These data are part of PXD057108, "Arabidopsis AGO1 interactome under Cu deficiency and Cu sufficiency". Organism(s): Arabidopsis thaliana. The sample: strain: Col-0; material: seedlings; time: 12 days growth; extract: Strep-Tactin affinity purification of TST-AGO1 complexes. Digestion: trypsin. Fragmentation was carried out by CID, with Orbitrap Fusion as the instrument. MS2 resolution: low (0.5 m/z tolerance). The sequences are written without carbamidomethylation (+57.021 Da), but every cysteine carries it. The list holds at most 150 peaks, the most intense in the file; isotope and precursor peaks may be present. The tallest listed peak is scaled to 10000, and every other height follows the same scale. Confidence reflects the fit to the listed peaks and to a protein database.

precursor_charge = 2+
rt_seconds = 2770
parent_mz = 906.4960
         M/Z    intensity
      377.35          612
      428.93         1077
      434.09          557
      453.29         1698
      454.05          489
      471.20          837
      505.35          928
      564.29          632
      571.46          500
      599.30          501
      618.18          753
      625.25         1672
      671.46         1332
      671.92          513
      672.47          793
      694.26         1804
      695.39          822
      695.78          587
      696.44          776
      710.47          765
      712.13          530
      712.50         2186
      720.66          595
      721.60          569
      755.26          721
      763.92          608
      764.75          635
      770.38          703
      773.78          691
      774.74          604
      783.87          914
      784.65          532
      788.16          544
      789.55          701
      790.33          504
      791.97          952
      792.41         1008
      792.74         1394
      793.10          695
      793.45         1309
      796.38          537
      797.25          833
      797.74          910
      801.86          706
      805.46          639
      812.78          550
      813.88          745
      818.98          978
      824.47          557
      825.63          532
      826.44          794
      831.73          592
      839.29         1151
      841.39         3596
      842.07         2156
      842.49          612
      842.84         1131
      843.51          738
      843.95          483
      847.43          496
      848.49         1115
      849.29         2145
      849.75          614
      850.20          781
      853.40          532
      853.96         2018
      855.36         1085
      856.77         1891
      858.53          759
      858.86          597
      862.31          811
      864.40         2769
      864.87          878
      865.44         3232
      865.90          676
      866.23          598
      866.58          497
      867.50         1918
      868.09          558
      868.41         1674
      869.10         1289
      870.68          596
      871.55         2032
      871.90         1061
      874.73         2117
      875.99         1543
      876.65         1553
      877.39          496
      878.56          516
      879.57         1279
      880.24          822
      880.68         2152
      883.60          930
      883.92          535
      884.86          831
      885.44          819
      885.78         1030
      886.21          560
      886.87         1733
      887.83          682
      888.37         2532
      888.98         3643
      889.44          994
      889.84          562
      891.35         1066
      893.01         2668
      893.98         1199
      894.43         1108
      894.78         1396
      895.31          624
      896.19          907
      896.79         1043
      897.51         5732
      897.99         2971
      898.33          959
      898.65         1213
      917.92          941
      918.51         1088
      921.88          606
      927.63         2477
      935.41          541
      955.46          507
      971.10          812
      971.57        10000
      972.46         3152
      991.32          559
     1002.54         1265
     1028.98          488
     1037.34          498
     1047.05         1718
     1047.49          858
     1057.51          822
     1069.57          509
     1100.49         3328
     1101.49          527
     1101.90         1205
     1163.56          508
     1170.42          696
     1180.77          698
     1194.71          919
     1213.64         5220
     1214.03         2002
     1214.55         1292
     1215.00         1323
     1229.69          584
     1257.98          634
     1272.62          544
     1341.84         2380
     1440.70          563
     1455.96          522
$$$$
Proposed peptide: NLGSVKLEPQQIQAMR
Probability: 99%
Runners-up: none
Modifications: none
Elemental formula: C77H134N24O24S
Explained intensity: 25%
Cleavages seen: 7 of 15
Order not shown by the fragments: N1-V5, P9-Q11, A14-R16
Labelled peaks:
- y(3), 377.35
- y(4), 505.35
- y(8), 971.57
- y(9), 1100.49
- y(10), 1213.64
- y(11), 1341.84
- y(11)(2+), 671.46
- b(5), 471.20
- b(6), 599.30
- b(7), 712.50
- b(8), 841.39
- b(11), 1194.71
- b(5)-H2O, 453.29
- b(8)-NH3, 824.47
- a(6), 571.46
- precursor-H2O(2+), 897.51
- y(8) M+1, 972.46
- y(9) M+1, 1101.49